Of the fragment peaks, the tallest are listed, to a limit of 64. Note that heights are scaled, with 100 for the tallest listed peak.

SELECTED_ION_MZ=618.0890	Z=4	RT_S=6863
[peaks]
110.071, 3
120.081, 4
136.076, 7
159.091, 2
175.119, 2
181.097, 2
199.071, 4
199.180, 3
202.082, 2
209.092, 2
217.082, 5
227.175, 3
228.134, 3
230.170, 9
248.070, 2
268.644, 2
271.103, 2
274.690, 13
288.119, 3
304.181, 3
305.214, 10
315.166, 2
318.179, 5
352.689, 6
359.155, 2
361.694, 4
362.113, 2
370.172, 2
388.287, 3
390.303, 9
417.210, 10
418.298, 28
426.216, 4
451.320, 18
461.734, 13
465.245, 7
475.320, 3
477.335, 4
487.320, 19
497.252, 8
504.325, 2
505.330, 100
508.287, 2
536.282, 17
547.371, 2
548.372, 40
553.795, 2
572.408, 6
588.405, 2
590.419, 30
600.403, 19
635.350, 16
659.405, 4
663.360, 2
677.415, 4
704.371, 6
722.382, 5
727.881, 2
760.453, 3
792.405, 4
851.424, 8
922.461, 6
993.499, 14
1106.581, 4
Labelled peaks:
451.32,y1 +K[TMTpro]
548.37,y2 +P
274.69,y2^2+
677.42,y3 +E
465.25,b1 +[TMTpro]-C[Carbamidomethyl]
536.28,b2 +A
635.35,b3 +V
722.38,b4 +S
851.42,b5 +E
922.46,b6 +A
993.50,b7 +A
1106.58,b8 +I
659.41,y3-H2O
704.37,b4-H2O
508.29,a2
288.12,internal SEA
315.17,internal LNS
359.16,internal SEAA
362.11,internal NSC[Carbamidomethyl]
305.21,tag ion
Peptide call: [TMTpro]-C[Carbamidomethyl]AVSEAAIILNSC[Carbamidomethyl]VEPK[TMTpro]
Confidence in the match: 99%
Modifications: a TMTpro tag on the N-terminus, carbamidomethylation on C1, carbamidomethylation on C13 and a TMTpro tag on K17 | Elemental formula: C94[13C]14H183N23[15N]4O33S2 | Calculated mass: 2468.3264 Da | Intensity explained: 34% | Backbone bonds with an ion: 11 of 16 | Protein: Zinc finger RNA-binding protein (ZFR, Q96KR1) | Residues whose order the peaks leave open: I9-V14

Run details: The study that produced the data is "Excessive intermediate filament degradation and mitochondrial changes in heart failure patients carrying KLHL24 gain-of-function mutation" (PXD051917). Origin (species): Homo sapiens. Protein cleavage by trypsin. Note that the data were acquired on Orbitrap Exploris 480 with HCD fragmentation.